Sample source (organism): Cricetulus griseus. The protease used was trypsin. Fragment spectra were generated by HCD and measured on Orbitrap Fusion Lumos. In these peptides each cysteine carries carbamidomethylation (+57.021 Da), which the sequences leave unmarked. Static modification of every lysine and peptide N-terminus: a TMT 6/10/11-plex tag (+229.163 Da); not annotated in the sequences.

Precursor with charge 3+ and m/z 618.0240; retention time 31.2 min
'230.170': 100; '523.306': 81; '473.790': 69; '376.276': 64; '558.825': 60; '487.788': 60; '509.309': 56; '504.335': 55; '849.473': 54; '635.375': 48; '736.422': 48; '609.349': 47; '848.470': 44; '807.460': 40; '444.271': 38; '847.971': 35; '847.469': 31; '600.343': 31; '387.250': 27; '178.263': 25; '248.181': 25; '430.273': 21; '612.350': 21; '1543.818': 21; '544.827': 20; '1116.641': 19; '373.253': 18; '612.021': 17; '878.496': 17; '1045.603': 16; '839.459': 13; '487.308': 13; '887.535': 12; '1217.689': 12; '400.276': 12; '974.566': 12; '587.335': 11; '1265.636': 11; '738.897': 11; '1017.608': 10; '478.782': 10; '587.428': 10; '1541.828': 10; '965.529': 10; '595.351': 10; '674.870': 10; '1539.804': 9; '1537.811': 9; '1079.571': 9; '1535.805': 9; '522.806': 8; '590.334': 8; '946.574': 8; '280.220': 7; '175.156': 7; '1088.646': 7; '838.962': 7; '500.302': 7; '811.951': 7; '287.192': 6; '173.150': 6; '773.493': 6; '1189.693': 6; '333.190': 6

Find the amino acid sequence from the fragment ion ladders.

Precursor (3+) at m/z 618.0240: neutral mass 1851.050 Da.

Reading the y ions from the C-terminus, with water plus a proton (19.018) as the start:
y1 376.276: +357.258 = K(+229.16)
y2 504.335: +128.059 = Q
y3 635.375: +131.040 = M
y4 736.422: +101.047 = T
y5 807.460: +71.038 = A
y6 878.496: +71.036 = A
y7 965.529: +87.033 = S
y8 1079.571: +114.042 = N
y ion 1265.636: +186.065 = maybe W, or A + D, or E + G; order not shown
Taking the last y ion from MH+ leaves 586.42 = K(+229.16) with the terminal +229.16

The b series goes from the N-terminus, and its starting value is a proton (1.007):
b1 587.428: +586.421 = K(+229.16) with the terminal +229.16
b ion 773.493: +186.065 = maybe W, or A + D, or E + G; order not shown
b ion 887.535: +114.042 = N
b ion 974.566: +87.031 = S
b ion 1045.603: +71.037 = A
b ion 1116.641: +71.038 = A
b ion 1217.689: +101.048 = T
Spacing between the final b ion and MH+ minus water: 616.36 = residues left unassigned

These steps get as far as K<186.065>NSAATMQK, leaving the gaps open.

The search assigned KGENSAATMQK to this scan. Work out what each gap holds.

186.065 = GE (calculated 186.064)
Peptide mass: 1851.049 Da (calculated).

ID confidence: 0.99
Fragment assignments:
tag ion: 230.170
b6++: 523.306
y1: 376.276
b7++: 558.825
b5++: 487.788
y2: 504.335
y3: 635.375
y4: 736.422
b8++: 609.349
y5: 807.460
b4++: 444.271
b8-H2O++: 600.343
b3++: 387.250
p-NH3+++: 612.350
b7: 1116.641
p-H2O+++: 612.021
y6: 878.496
b6: 1045.603
y2-NH3: 487.308
b4: 887.535
b8: 1217.689
b5: 974.566
y10: 1265.636
b10++: 738.897
a6: 1017.608
b5-H2O++: 478.782
b1: 587.428
y7: 965.529
b9++: 674.870
y8: 1079.571
a5: 946.574
a7: 1088.646
b3: 773.493
a8: 1189.693